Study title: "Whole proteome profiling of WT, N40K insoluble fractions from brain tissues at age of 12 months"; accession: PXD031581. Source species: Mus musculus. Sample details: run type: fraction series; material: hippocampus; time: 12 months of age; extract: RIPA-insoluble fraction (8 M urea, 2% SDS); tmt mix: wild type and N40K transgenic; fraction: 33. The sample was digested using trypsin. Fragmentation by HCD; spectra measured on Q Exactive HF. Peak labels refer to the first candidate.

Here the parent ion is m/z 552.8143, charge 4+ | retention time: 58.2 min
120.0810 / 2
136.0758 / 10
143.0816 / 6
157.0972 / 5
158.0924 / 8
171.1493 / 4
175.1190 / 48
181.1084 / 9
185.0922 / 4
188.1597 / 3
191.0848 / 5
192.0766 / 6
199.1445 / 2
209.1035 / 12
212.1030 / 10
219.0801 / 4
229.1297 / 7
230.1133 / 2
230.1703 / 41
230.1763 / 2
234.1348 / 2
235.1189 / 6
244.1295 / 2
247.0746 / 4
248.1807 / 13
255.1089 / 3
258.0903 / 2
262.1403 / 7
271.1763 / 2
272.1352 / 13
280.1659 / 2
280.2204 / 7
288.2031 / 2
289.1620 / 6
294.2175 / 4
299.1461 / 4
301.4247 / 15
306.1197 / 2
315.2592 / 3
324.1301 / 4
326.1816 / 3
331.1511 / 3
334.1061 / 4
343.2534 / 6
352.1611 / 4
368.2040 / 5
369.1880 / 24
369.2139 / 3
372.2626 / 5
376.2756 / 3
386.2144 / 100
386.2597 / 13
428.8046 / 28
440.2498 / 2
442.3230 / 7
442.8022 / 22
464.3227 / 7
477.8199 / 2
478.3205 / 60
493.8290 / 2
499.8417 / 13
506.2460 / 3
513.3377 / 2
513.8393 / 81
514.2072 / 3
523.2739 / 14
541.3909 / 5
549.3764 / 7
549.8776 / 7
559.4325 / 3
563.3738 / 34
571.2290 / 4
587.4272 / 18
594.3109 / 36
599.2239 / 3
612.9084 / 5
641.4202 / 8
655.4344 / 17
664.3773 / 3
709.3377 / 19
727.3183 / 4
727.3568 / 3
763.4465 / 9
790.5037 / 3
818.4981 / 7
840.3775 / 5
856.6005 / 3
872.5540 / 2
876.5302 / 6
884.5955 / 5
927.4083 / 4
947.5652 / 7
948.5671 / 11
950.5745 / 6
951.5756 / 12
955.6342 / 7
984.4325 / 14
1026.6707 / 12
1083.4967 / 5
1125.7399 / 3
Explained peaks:
  175.1190 y1 +R
  289.1620 y2 +N
  386.2144 y3 +P
  523.2739 y4 +H
  262.1403 y4++
  594.3109 y5 +A
  709.3377 y6 +D
  840.3775 y7 +M
  927.4083 y8 +S
  984.4325 y9 +G
  1083.4967 y10 +V
  587.4272 b1 +(tmt)-K(tmt)
  294.2175 b1++
  386.2597 b3++ +PS
  884.5955 b4 +I
  442.8022 b4++
  955.6342 b5 +A
  478.3205 b5++
  1026.6707 b6 +A
  513.8393 b6++
  1125.7399 b7 +V
  563.3738 b7++
  612.9084 b8++ +V
  641.4202 b9++ +G
  158.0924 y1-NH3
  272.1352 y2-NH3
  368.2040 y3-H2O
  369.1880 y3-NH3
  506.2460 y4-NH3
  559.4325 a1
  856.6005 a4
  143.0816 int(AA)
  157.0972 int(VG)
  171.1493 int(VV-CO)
  181.1084 int(AH-CO)
  185.0922 int(PS)
  191.0848 int(SM-CO)
  199.1445 int(VV)
  209.1035 int(AH)
  212.1030 int(PN)
  219.0801 int(SM)
  235.1189 int(HP)
  244.1295 int(VGS)
  247.0746 int(MD)
  324.1301 int(DAH)
  334.1061 int(SMD)
  369.2139 int(PSIA)
  440.2498 int(PSIAA)
  230.1703 cleaved tag
Matches:
#1 (tmt)-K(tmt)PSIAAVVGSMDAHPNR [99%]
Mods: a TMT 6/10/11-plex tag on the N-terminus and a TMT 6/10/11-plex tag on K1
Elemental formula: C90[13C]8H164N26[15N]2O27S
Calculated mass: 2207.2251 Da
Share of listed intensity explained: 71%
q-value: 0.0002
From protein: Protein argonaute-2 (Ago2, Q8CJG0)
Taxon: Mus musculus
Order not shown by the fragments: P2-S3